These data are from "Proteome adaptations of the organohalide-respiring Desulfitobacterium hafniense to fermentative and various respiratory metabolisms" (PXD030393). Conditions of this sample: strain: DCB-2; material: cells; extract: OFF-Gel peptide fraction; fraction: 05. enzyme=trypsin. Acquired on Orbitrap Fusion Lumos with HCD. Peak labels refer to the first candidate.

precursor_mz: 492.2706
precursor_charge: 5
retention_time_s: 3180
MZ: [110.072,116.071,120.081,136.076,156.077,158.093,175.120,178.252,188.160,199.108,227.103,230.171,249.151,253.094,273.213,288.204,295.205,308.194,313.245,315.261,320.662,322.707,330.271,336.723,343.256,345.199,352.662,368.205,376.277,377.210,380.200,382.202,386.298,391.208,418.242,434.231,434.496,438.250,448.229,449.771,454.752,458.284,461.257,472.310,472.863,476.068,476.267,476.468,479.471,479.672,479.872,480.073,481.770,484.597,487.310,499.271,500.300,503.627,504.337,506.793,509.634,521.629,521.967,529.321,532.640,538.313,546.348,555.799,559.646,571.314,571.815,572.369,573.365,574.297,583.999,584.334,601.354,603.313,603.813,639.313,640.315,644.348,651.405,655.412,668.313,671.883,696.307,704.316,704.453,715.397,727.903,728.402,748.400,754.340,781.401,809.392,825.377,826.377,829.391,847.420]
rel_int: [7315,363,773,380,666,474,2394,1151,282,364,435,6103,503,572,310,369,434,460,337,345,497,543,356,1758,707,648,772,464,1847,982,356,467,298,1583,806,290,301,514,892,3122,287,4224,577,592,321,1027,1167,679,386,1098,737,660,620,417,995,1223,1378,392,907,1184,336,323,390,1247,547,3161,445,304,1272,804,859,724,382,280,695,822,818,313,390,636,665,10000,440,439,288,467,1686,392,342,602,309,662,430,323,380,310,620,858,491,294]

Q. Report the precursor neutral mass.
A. Neutral mass = 5 × (m/z − 1.00728) = 2456.317 Da.

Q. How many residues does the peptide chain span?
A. 15 residues.

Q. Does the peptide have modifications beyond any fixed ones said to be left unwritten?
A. Yes, report a TMT 6/10/11-plex tag on the N-terminus, a TMT 6/10/11-plex tag on K7, oxidation on M12 and a TMT 6/10/11-plex tag on K14.

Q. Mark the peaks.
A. {"175.120": "y1", "295.205": "y3++", "481.770": "y6++", "603.313": "y8++", "521.629": "y9+++", "559.646": "y10+++", "343.256": "b1", "458.284": "b2", "529.321": "b3", "644.348": "b4", "781.401": "b5", "391.208": "b5++", "448.229": "b6++", "418.242": "b7+++", "461.257": "b8+++", "748.400": "b9++", "499.271": "b9+++", "158.093": "y1-NH3", "572.369": "y3-NH3", "449.771": "y6-CH4SO++", "571.314": "y8-CH4SO++", "382.202": "b5-H2O++", "315.261": "a1", "479.471": "p-CH4SO^5", "601.354": "NK(+229.16)E internal", "715.397": "NK(+229.16)EN internal", "110.072": "Imm-H", "230.171": "intact tag", "521.967": "y9+++ isotope", "571.815": "y8-CH4SO++ isotope", "603.813": "y8++ isotope"}

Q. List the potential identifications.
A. (+229.16)-LDADHNK(+229.16)ENPEM(+15.99)GK(+229.16)R
Conf.: 99%

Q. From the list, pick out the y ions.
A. y1, y3, y6, y8, y9 and y10.